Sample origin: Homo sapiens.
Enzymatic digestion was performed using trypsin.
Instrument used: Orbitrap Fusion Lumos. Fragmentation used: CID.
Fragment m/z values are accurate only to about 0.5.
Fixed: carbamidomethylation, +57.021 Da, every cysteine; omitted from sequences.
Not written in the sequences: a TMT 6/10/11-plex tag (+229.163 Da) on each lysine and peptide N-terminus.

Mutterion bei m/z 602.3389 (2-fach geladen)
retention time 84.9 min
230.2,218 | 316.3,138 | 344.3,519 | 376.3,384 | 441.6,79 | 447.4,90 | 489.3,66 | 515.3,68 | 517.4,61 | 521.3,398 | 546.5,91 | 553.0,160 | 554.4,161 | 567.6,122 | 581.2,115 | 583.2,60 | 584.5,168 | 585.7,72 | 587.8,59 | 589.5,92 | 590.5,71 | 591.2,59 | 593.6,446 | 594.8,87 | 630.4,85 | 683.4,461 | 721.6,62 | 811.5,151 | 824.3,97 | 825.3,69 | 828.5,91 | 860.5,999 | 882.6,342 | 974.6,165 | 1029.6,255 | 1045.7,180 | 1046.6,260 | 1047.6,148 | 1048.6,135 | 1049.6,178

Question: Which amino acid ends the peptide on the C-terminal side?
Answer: It is arginine (R).

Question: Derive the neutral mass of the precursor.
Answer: 1202.663 Da, the result of (m/z minus 1.00728) times 2.

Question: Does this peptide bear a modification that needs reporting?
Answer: Nope.

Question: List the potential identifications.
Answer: NPLEQAFR (prob. 0.99)

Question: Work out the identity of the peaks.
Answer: a1 316.3, b1 344.3, y4 521.3, b3 554.4, precursor-H2O²⁺ 593.6, b4 683.4, b5 811.5, y7 860.5, b6 882.6, b7 1029.6

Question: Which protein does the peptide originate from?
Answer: Fatty acyl-CoA reductase 1 (FAR1, Q8WVX9), residues 329 to 336.

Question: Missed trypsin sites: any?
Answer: There are none.